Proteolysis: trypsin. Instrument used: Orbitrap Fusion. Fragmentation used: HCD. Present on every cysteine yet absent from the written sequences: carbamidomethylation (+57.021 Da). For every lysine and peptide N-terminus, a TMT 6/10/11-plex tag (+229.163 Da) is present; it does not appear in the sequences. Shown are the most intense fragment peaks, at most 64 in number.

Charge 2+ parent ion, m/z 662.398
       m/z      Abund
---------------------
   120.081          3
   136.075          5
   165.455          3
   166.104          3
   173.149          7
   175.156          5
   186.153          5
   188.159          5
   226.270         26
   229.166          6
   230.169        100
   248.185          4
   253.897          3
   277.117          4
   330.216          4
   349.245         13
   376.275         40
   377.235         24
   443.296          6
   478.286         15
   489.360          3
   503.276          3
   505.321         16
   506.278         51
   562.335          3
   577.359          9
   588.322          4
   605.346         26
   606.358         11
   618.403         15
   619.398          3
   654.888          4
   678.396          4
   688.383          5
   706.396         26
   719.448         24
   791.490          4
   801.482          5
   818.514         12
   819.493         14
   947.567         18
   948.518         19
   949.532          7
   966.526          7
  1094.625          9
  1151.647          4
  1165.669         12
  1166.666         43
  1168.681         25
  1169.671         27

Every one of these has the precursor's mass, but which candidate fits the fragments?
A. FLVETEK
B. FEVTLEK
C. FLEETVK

FEVTLEK, option B.

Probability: 0.99
Ions assigned: 230.169 cleaved tag, 506.278 b2, 376.275 y1, 605.346 b3, 706.396 b4, 377.235 b1, 719.448 y4, 948.518 b6, 947.567 y6, 505.321 y2, 478.286 a2, 618.403 y3, 819.493 b5, 349.245 a1, 818.514 y5, 577.359 a3, 801.482 b5-H2O, 688.383 b4-H2O, 678.396 a4, 120.081 imm F